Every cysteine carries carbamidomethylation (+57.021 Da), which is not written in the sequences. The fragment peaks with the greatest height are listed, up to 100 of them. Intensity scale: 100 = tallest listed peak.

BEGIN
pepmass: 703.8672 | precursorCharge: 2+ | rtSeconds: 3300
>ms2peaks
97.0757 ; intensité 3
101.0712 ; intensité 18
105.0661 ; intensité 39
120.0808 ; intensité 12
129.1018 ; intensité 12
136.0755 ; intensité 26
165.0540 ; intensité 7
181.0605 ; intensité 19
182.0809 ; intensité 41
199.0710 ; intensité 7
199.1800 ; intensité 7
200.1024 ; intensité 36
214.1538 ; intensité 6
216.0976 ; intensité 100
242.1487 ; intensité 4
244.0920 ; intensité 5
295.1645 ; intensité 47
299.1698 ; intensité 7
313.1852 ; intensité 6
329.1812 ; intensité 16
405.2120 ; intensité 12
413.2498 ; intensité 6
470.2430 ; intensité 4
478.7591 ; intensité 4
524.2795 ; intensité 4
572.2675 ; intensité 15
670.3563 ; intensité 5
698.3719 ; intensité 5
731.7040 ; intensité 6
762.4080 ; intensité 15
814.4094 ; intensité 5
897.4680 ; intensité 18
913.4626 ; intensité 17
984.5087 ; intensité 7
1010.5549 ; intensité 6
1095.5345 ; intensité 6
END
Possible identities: {"SQLNEK[GG]VAQLY": "99%"}
Mods: a diglycine remnant of ubiquitin on K6; Molecular formula: C61H99N17O21; Mass error: -0.2 ppm; Matched intensity: 67%; Protein's organism: Mus musculus; Residues whose order the peaks leave open: S1-Q2, N4-E5, V7-A8
What each peak is:
m/z 101.0712: imm(Q)
m/z 136.0755: imm(Y)
m/z 182.0809: y1
m/z 199.0710: b2-NH3
m/z 200.1024: internal AQ
m/z 214.1538: internal QL-CO
m/z 216.0976: b2
m/z 242.1487: internal QL
m/z 244.0920: internal NE
m/z 295.1645: y2
m/z 299.1698: internal VAQ
m/z 313.1852: internal AQL
m/z 329.1812: b3
m/z 405.2120: y3-H2O
m/z 413.2498: internal K[GG]VA
m/z 572.2675: b5
m/z 814.4094: b6
m/z 984.5087: b8
m/z 1095.5345: b9-NH3

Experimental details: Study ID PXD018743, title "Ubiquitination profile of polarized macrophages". Sampled organism(s): Mus musculus. Recorded for this sample: material: macrophages; treatment: interleukin-4; extract: K-ε-GG ubiquitin remnant peptide enrichment. Proteins were subjected to digestion with trypsin. The instrument was Q Exactive, and the fragmentation method was HCD.